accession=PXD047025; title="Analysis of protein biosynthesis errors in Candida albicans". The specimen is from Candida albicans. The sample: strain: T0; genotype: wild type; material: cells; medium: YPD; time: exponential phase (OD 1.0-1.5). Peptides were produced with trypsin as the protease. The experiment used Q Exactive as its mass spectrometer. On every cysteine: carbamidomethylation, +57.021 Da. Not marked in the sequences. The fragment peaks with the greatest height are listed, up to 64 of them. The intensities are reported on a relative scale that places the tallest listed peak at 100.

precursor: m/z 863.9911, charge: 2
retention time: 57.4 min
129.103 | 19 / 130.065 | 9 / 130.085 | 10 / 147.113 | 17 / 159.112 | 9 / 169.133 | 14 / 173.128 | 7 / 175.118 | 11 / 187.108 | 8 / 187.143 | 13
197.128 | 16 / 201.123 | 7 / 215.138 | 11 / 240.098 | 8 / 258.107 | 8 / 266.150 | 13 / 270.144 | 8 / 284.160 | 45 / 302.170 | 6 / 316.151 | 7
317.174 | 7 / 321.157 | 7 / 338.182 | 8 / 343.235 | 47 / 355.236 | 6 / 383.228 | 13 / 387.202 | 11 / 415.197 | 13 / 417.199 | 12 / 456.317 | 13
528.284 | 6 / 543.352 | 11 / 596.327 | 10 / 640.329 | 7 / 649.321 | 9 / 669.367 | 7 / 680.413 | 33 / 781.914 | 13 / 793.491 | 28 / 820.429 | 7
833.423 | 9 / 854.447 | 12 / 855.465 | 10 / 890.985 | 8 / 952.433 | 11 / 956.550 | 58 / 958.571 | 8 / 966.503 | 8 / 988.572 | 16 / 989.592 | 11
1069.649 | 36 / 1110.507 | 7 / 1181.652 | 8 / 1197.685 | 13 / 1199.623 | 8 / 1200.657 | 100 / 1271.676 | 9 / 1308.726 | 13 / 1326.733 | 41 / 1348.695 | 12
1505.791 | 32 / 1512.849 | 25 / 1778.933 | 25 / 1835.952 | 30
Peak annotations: 956.550 (y_8), 343.235 (y_3), 284.160 (b_3-H2O), 1326.733 (y_11), 1069.649 (y_9), 680.413 (y_6), 793.491 (y_7), 1512.849 (y_13), 129.103 (y_1-H2O), 147.113 (y_1), 197.128 (b_2-H2O), 456.317 (y_4), 1197.685 (y_10), 1308.726 (y_11-H2O), 187.143 (a_2), 383.228 (b_4-H2O), 417.199 (int. TSVE), 543.352 (y_5), 215.138 (b_2), 130.085 (y_1-NH3), 855.465 (precursor-NH3²⁺), 159.112 (int. SV-CO), 1271.676 (b_11), 187.108 (int. SV), 240.098 (int. EQ-H2O), 338.182 (int. LHS), 258.107 (int. EQ), 316.151 (int. SVE), 201.123 (int. SL), 640.329 (b_6-H2O), 173.128 (int. SL-CO), 302.170 (b_3)
Potential peptides:
1. ITSVEQIYLHSLPVK (0.99)
Theoretical neutral mass: 1725.9665 Da
Bond coverage: 12 of 14
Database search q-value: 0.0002
Species: Candida albicans
Neutral mass: 1725.968 Da